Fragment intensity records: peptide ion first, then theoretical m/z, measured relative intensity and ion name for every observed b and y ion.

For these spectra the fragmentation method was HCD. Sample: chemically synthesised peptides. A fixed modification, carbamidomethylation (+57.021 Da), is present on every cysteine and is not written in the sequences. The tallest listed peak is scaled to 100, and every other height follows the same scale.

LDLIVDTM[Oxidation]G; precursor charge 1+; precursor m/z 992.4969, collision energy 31
223.075 20 y2
229.118 15 b2
324.122 26 y3
342.202 100 b3
439.149 9 y4
455.286 29 b4
538.218 8 y5
554.355 8 b5
651.302 4 y6

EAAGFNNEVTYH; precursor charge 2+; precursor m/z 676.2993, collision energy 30
156.077 83 y1
201.087 60 b2
272.124 13 b3
319.140 59 y2
329.146 9 b4
420.188 100 y3
438.696 7 y7 2+
476.214 4 b5
512.230 9 y8 2+
519.256 50 y4
540.741 4 y9 2+
576.259 13 y10 2+
590.257 2 b6
611.778 3 y11 2+
648.299 32 y5
704.300 5 b7
762.342 49 y6
876.385 91 y7
1023.453 24 y8
1080.474 50 y9
1151.512 28 y10

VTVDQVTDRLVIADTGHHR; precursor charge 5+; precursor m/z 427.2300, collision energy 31
156.593 4 y2 2+
175.119 76 y1
201.123 76 b2
225.122 53 y3 2+
253.633 28 y4 2+
300.192 3 b3
304.157 100 y5 2+
312.178 71 y2
361.670 25 y6 2+
397.189 47 y7 2+
415.219 33 b4
425.574 10 y11 3+
449.237 39 y3
453.731 17 y8 2+
463.916 12 y12 3+
497.599 74 y13 3+
503.265 2 y9 2+
506.258 70 y4
507.764 5 b9 2+
530.622 6 y14 3+
543.277 25 b5
559.807 2 y10 2+
607.306 79 y5
637.857 4 y11 2+
642.346 5 b6
695.371 6 y12 2+
722.333 61 y6
745.895 14 y13 2+
793.370 56 y7
795.429 13 y14 2+
906.454 12 y8

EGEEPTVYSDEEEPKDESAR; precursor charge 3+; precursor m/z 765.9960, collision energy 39
175.119 22 y1
187.071 28 b2
246.156 3 y2
316.114 13 b3
333.188 17 y3
401.706 15 y7 2+
462.231 42 y4
530.749 3 y9 2+
577.258 24 y5
595.270 10 y10 2+
652.784 4 y11 2+
696.300 17 y12 2+
705.353 9 y6
777.831 17 y13 2+
802.405 100 y7
931.448 25 y8
1060.491 21 y9
1189.533 15 y10
1304.560 17 y11
1391.592 24 y12
1554.655 15 y13

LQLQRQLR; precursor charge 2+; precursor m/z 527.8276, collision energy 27
175.119 100 y1
242.150 89 b2
288.203 10 y2
350.714 5 y5 2+
355.234 13 b3
384.230 6 b6 2+
407.256 14 y6 2+
416.262 19 y3
440.772 4 b7 2+
471.286 12 y7 2+
639.394 13 b5
700.421 7 y5
767.452 10 b6
813.505 6 y6
880.536 61 b7

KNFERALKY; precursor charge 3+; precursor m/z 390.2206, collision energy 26
182.081 21 y1
310.176 5 y2
325.703 3 y5 2+
373.701 2 b6 2+
390.214 100 b3
430.243 9 b7 2+
463.758 16 y7 2+
494.297 12 y4
520.780 53 y8 2+
779.441 4 y6
859.478 17 b7

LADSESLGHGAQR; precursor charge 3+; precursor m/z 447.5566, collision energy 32
175.119 13 y1
185.128 25 b2
284.651 16 y5 2+
300.155 4 b3
303.178 5 y2
313.162 15 y6 2+
369.704 10 y7 2+
374.215 7 y3
413.220 29 y8 2+
431.236 51 y4
477.741 11 y9 2+
521.257 33 y10 2+
568.295 33 y5
578.771 36 y11 2+
614.289 30 y12 2+
625.316 100 y6
738.401 27 y7
825.433 41 y8
954.475 7 y9
1041.507 5 y10

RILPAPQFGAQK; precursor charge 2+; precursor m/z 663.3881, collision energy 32
147.113 30 y1
270.192 8 b2
275.171 19 y2
324.713 5 b6 2+
346.208 16 y3
383.277 46 b3
388.742 11 b7 2+
403.230 27 y4
462.277 8 b8 2+
480.329 3 b4
490.787 16 b9 2+
526.306 3 b10 2+
550.298 22 y5
551.366 100 b5
648.419 5 b6
775.410 32 y7
776.478 70 b7
846.447 3 y8
923.546 19 b8
943.500 22 y9
980.568 35 b9
1051.605 54 b10
1056.584 5 y10
1179.663 22 b11

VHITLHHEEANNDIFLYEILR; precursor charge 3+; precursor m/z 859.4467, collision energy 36
175.119 36 y1
237.135 100 b2
288.203 7 y2
350.219 28 b3
401.287 24 y3
451.266 6 b4
530.330 14 y4
548.780 5 b9 2+
584.299 4 b10 2+
641.320 5 b11 2+
693.393 33 y5
701.409 5 b6
755.855 26 b13 2+
806.477 37 y6
938.465 7 y15 2+
953.545 82 y7
1006.995 5 y16 2+
1066.630 42 y8
1181.656 14 y9
1281.633 5 b11
1295.699 7 y10
1409.742 6 y11
1609.822 9 y13
1738.865 16 y14

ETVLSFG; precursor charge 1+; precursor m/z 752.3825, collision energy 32
223.108 58 y2
231.098 45 b2
310.140 18 y3
330.166 100 b3
423.224 4 y4
443.250 15 b4
530.282 7 b5

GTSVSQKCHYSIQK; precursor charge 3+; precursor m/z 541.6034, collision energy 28
147.113 8 y1
159.076 14 b2
246.108 2 b3
275.171 5 y2
345.177 1 b4
388.255 1 y3
432.209 1 b5
468.224 1 y7 2+
475.287 8 y4
493.230 7 b9 2+
532.271 8 y8 2+
574.761 3 b10 2+
596.301 7 y9 2+
618.277 5 b11 2+
638.351 9 y5
639.817 75 y10 2+
674.819 6 b12 2+
689.351 34 y11 2+
732.867 100 y12 2+
738.849 7 b13 2+
775.410 4 y6
848.393 2 b8
935.440 5 y7
985.452 2 b9

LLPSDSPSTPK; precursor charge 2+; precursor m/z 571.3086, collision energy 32
227.175 8 b2
244.166 10 y2
458.225 100 y9 2+
514.767 2 y10 2+
529.298 7 y5
616.330 10 y6
731.357 14 y7
818.389 29 y8
915.442 45 y9

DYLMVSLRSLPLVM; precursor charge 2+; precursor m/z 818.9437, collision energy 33
150.058 27 y1
249.127 45 y2
279.098 100 b2
392.182 74 b3
459.264 33 y4
489.758 5 b8 2+
523.222 10 b4
533.273 4 b9 2+
622.291 10 b5
815.481 10 y7
928.565 9 y8
978.508 11 b8
1015.597 52 y9
1065.540 34 b9
1114.665 37 y10
1178.624 74 b10
1245.706 33 y11
1358.790 6 y12
1388.761 39 b12

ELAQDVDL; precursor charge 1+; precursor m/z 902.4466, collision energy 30
243.134 100 b2
247.129 49 y2
314.171 56 b3
442.230 23 b4
557.257 87 b5
589.283 23 y5
656.325 21 b6
771.352 10 b7